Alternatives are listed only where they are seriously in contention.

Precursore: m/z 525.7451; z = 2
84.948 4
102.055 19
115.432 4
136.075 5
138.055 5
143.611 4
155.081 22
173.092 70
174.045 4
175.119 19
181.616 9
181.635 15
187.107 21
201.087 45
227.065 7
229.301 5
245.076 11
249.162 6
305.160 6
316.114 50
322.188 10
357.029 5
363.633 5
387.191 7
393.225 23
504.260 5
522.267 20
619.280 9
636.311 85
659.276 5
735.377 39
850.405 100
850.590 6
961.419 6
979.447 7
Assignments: 102.055: immonium E, 173.092: a2, 175.119: y1, 201.087: b2, 227.065: int(ED-H2O), 245.076: int(ED), 305.160: y2-NH3, 316.114: b3, 322.188: y2, 393.225: y3, 504.260: y4-H2O, 522.267: y4, 619.280: y5-NH3, 636.311: y5, 735.377: y6, 850.405: y7, 979.447: y8
Potential peptides:
- AEDVNEAFR (confidence 0.99)
Molecular formula: C44H67N13O17; Monoisotopic mass: 1049.4778 Da; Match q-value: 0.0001; Neutral mass: 1049.476 Da; Specificity: one end was not made by the enzyme; Order taken from the database: none

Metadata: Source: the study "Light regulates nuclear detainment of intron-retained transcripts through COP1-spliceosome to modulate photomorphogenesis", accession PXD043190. Source organism: Arabidopsis thaliana. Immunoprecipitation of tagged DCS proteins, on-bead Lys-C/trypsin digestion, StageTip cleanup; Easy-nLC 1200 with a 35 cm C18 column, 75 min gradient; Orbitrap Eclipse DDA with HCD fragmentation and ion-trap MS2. The sample: genotype: DCS1 overexpression (YFP tag); treatment: immunoprecipitation bait DCS1 (YFP tag). Proteins were cut into peptides with trypsin. Spectra were acquired by HCD fragmentation.